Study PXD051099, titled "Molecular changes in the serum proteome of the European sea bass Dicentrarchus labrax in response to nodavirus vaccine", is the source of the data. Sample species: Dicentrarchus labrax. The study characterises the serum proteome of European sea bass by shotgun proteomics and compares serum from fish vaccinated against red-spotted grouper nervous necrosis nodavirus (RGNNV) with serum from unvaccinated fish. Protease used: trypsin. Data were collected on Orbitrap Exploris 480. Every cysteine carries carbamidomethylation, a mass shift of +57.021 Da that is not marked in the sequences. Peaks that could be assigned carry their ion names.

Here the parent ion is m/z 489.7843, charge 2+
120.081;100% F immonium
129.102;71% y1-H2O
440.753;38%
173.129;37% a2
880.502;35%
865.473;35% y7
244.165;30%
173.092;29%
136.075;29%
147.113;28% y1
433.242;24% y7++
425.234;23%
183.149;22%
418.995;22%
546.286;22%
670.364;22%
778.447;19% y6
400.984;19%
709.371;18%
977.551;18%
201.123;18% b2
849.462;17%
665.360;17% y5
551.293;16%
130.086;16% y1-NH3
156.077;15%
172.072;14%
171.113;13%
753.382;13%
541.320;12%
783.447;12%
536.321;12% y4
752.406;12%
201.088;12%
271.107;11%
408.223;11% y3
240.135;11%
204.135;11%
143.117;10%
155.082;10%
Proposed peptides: {"LSLEKFNK": 0.99}
Modifications: none | Elemental formula: C45H75N11O13 | Monoisotopic mass: 977.5546 Da | Protein match: Cystatin fetuin-B-type domain-containing protein (A0A8P4G3X5) | Residues: 169-176 | Species: Dicentrarchus labrax | Precursor neutral mass: 977.554 Da | Order taken from the database: F6-N7